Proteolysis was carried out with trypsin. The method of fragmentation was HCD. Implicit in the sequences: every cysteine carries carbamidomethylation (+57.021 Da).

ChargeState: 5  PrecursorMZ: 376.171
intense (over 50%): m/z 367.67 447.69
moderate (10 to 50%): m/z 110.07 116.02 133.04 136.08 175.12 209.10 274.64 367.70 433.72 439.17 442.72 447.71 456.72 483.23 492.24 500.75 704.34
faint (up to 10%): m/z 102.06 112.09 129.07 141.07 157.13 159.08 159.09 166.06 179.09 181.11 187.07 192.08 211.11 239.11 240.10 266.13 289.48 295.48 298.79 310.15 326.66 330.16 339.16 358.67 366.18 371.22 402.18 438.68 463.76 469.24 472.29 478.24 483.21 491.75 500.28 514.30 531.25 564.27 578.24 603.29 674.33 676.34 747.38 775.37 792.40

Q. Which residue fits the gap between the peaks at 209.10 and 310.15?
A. The difference is 101.05, which corresponds to threonine (T), residue mass 101.05.

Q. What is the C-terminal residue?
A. The residue is arginine (R).

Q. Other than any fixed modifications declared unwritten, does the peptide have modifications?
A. No reportable modification.

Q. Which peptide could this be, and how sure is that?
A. AHTGERPYACGECGRR
Conf.: 0.99

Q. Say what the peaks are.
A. {"y(1)": 175.12, "y(4)^2": 274.64, "y(5)^2": 339.16, "y(6)^2": 367.67, "y(7)^2": 447.69, "y(7)^3": 298.79, "y(8)^2": 483.21, "b(2)": 209.10, "b(3)": 310.15, "b(6)^2": 326.66, "b(8)^2": 456.72, "b(9)^2": 492.24, "y(3)-NH3": 371.22, "y(4)-NH3": 531.25, "y(4)-NH3^2": 266.13, "y(5)-H2O^2": 330.16, "y(6)-H2O^2": 358.67, "y(7)-H2O^2": 438.68, "y(7)-NH3^2": 439.17, "b(7)-H2O^2": 366.18, "b(8)-H2O^2": 447.71, "b(9)-H2O^2": 483.23, "a(2)": 181.11, "internal TG-H2O": 141.07, "internal TG": 159.08, "internal GE": 187.07, "internal HT": 239.11, "imm(E)": 102.06, "imm(H)": 110.07, "imm(R-NH3)": 112.09, "imm(C(cam))": 133.04, "imm(Y)": 136.08}

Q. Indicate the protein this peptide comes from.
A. Zinc finger protein 316 (ZNF316, A6NFI3), residues 796 to 811.

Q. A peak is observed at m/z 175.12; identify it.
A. m/z 175.12 is due to y(1), that is, the last residue (R), charge 1+.

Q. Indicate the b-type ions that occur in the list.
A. b2, b3, b6, b8 and b9.

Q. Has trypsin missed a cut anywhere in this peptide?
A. No cut occurred after R15, so the count is 1.